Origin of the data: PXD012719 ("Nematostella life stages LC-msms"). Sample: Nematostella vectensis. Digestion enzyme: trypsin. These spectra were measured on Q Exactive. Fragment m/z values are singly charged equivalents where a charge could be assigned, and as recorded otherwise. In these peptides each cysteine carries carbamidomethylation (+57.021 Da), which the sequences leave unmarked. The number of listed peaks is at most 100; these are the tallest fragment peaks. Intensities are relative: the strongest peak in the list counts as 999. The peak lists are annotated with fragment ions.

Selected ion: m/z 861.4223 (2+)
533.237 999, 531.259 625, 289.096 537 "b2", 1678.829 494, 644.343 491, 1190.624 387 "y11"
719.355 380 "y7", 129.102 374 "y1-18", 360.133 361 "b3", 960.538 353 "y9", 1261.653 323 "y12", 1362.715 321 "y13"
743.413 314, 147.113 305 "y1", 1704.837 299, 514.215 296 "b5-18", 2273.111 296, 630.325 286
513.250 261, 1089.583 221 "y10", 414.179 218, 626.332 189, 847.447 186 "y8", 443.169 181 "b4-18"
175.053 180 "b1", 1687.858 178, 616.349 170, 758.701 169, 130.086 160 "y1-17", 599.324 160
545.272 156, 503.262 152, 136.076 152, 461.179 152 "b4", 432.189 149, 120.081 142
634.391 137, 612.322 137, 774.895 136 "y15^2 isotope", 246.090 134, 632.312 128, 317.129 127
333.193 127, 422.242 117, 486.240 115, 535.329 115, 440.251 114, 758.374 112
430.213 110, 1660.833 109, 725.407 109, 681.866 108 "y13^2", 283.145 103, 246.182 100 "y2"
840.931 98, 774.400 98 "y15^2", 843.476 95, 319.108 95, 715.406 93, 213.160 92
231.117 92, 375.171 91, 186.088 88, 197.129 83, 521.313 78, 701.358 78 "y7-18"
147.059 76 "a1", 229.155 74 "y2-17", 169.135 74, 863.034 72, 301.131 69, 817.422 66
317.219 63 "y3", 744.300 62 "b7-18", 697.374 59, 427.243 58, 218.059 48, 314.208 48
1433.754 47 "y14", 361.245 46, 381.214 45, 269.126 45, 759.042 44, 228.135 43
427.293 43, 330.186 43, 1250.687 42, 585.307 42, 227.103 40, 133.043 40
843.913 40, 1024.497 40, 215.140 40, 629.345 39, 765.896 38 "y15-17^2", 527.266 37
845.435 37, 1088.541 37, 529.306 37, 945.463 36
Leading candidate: (+43.01)-MNATATELKGESEAVK (0.90)
Modifications: carbamylation on the N-terminus | Monoisotopic mass: 1720.8302 Da | Precursor error: -0.1 ppm | Intensity explained: 36% | Bond coverage: 12 of 15 | From protein: Malate dehydrogenase, cytoplasmic (NEMVEDRAFT_v1g185681, A7S4V3) | Protein positions: 312-327